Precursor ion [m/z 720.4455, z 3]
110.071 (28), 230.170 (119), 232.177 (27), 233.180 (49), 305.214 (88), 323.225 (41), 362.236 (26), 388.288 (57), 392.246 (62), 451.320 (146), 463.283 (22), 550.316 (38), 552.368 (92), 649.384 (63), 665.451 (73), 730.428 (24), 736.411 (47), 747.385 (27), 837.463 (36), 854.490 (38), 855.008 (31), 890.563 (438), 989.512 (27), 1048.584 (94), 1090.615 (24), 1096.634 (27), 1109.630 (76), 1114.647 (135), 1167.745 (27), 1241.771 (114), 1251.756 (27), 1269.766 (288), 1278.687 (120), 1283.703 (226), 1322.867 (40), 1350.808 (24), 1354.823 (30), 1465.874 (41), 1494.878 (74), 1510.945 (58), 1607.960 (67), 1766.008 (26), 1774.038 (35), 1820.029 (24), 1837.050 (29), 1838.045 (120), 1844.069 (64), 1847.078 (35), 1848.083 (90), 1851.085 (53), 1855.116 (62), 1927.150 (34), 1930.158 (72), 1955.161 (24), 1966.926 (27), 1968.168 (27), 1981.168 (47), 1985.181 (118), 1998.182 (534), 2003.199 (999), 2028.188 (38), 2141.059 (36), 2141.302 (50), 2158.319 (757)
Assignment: (+304.21)-GTSVSTK(+304.21)PQLTK(+304.21) (prob. 99%)
Mass error: +0.2 ppm
Backbone bonds with an ion: 10 of 11
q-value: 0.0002
Protein: Replication factor C subunit 4 (Rfc4, F7FPS8)
Location: 7-18
Taxon: Rattus norvegicus
Residues whose order the peaks leave open: P8-Q9
Annotated peaks: 890.563 y5; 1269.766 b7; 451.320 y1; 1241.771 a7; 552.368 y2; 305.214 whole tag; 1494.878 b9; 665.451 y3; 1607.960 b10; 649.384 b4; 1510.945 y8; 736.411 b5; 1322.867 y6; 550.316 b3; 837.463 b6; 855.008 b11(2+); 1251.756 b7-H2O; 362.236 b1; 463.283 b2

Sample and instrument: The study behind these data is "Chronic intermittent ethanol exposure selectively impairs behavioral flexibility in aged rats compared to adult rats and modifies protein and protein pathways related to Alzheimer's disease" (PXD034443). The sample comes from Rattus norvegicus. The sample: material: hippocampus; time: young adult (8 weeks old at start); tmt mix: ethanol gavage and water gavage rats; fraction: 16. Peptides were produced with trypsin as the protease. Analysis was carried out on Q Exactive HF.